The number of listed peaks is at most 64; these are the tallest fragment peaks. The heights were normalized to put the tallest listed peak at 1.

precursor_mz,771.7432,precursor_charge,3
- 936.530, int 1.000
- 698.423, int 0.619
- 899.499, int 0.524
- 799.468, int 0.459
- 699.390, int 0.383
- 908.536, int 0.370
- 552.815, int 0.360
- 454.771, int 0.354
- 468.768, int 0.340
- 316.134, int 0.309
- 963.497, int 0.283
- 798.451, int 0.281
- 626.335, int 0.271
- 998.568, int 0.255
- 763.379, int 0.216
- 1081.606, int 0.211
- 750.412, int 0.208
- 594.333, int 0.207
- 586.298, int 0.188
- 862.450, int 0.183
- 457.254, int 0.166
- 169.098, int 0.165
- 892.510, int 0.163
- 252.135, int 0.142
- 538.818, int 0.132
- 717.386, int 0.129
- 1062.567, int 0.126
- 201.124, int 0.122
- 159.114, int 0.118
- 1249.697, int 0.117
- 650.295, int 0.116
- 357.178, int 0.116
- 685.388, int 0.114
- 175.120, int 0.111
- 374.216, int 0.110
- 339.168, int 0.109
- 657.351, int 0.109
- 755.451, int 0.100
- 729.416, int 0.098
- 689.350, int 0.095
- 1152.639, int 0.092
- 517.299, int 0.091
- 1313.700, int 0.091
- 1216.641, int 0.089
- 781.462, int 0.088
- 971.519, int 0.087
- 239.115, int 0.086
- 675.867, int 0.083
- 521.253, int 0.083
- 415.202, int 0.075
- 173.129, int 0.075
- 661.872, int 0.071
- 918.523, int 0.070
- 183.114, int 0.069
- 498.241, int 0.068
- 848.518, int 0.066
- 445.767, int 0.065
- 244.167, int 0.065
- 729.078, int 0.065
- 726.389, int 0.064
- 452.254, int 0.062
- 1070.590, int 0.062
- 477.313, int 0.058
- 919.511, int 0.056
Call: VTLRLDTHPAM[+15.9949]VTVLEM[+15.9949]GAAR (almost certain, 99%)
Modified residues: oxidation on M11 and oxidation on M17 | Elemental formula: C98H169N29O31S2 | Calculated monoisotopic mass: 2312.1981 Da | Precursor mass error: +4.2 ppm | Backbone bonds with an ion: 14 of 20 | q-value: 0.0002 | Source protein: Heat shock protein 75 kDa, mitochondrial (TRAP1, Q12931) | Protein positions: 599-619 | Stretches of unproven order: V1-T2, L3-D6, G18-A20
Fragment ions: 169.098 = int PA; 173.129 = a2; 175.120 = y1; 183.114 = b2-H2O; 201.124 = b2; 239.115 = int TH; 316.134 = int PAM[+15.9949]; 374.216 = y4; 415.202 = int PAM[+15.9949]V; 457.254 = y5-CH4SO; 468.768 = b8++; 517.299 = b9++; 521.253 = y5; 552.815 = b10++; 586.298 = y6-CH4SO; 626.335 = b11++; 650.295 = y6; 657.351 = y13-CH4SO++; 675.867 = b12++; 689.350 = y13++; 698.423 = b6; 717.386 = b13-H2O++; 726.389 = b13++; 750.412 = parent-CH4SO+++; 763.379 = y7; 781.462 = b7-H2O; 798.451 = y8-CH4SO; 799.468 = b7; 862.450 = y8; 899.499 = y9-CH4SO; 908.536 = a8; 918.523 = b8-H2O; 919.511 = b8-NH3; 936.530 = b8; 963.497 = y9; 998.568 = y10-CH4SO; 1062.567 = y10; 1216.641 = y12-CH4SO; 1313.700 = y13-CH4SO

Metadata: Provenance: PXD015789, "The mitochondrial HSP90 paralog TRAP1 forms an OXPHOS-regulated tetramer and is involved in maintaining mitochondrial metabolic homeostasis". Sample: Homo sapiens. The sample: strain: HEK293T; material: mitochondrial lysate pull-down; treatment: bait: TRAP1 wild type. The digest was prepared with trypsin. Tandem mass spectra were obtained on Q Exactive by means of HCD fragmentation.